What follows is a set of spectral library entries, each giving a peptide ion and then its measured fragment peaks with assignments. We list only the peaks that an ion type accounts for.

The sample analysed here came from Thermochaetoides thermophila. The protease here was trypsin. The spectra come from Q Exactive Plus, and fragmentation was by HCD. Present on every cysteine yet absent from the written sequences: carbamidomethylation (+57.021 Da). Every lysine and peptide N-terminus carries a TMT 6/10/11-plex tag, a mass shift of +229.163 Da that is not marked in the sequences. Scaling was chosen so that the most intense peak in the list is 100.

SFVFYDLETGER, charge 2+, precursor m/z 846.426
136.0752 <7%> (imm. Y)
175.1185 <43%> (y1)
230.1696 <86%> (cleaved tag)
289.2065 <15%> (a1)
317.2011 <36%> (b1)
344.1562 <8%> (y3-NH3)
361.1825 <6%> (y3)
426.1648 <7%> (internal FYD)
436.2737 <16%> (a2)
445.2018 <11%> (y4-NH3)
462.2298 <38%> (y4)
464.2694 <42%> (b2)
535.3436 <16%> (a3)
563.3375 <54%> (b3)
591.2729 <6%> (y5)
682.4116 <6%> (a4)
704.3562 <92%> (y6)
710.4066 <40%> (b4)
819.3826 <12%> (y7)
837.4186 <18%> (p-H2O++)
837.9266 <23%> (p-H2O++ iso1)
873.4694 <16%> (b5)
982.4429 <22%> (y8)
988.4958 <100%> (b6)
1101.5791 <14%> (b7)
1129.5138 <36%> (y9)
1228.5826 <21%> (y10)
1230.6168 <24%> (b8)
1331.6614 <6%> (b9)
1375.6488 <17%> (y11)
1376.6519 <18%> (y11 iso1)
1517.7253 <10%> (b11)
Match probability: 0.99

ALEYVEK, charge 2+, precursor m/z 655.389
136.0751 <6%> (imm. Y)
230.1694 <100%> (cleaved tag)
273.2114 <26%> (a1)
301.2061 <58%> (b1)
376.2744 <71%> (y1)
386.2949 <12%> (a2)
414.2901 <39%> (b2)
505.3169 <46%> (y2)
515.3382 <10%> (a3)
543.3325 <73%> (b3)
604.3856 <40%> (y3)
646.3845 <14%> (p-H2O++)
678.3984 <10%> (a4)
706.3958 <56%> (b4)
767.4485 <64%> (y4)
805.4648 <37%> (b5)
878.4813 <7%> (y5-H2O)
896.4907 <45%> (y5)
934.5071 <35%> (b6)
1009.5744 <46%> (y6)
Match probability: 0.99